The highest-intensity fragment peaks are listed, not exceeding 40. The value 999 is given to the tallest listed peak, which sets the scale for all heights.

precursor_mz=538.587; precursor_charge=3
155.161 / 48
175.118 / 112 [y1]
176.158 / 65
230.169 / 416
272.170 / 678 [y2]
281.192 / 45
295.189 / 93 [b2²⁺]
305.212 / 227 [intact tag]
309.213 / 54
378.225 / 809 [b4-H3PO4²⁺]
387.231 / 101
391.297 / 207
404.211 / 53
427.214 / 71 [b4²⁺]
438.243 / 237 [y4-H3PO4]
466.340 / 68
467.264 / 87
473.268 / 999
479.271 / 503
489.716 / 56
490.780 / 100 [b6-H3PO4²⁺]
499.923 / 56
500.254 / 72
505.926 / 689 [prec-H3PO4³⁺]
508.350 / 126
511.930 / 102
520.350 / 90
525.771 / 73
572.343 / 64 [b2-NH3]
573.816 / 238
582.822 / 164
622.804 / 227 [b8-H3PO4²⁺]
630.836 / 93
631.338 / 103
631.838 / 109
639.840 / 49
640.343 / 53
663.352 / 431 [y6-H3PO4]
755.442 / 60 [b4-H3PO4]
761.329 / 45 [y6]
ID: (tmtpro)-RQPS(ph)PQPS(ph)PR
Match probability: 99%
Modifications: a TMTpro tag on the N-terminus, phosphorylation on S4 and phosphorylation on S8 | Elemental formula: C56[13C]7H107N19[15N]2O24P2 | Calculated mass: 1612.7449 Da | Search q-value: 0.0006 | Residues whose order the peaks leave open: R1-Q2, P3-S4, P5-S8

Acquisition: Recorded for this sample: fraction: 6. Enzymatic digestion was performed using trypsin. Precursor fragmentation: HCD.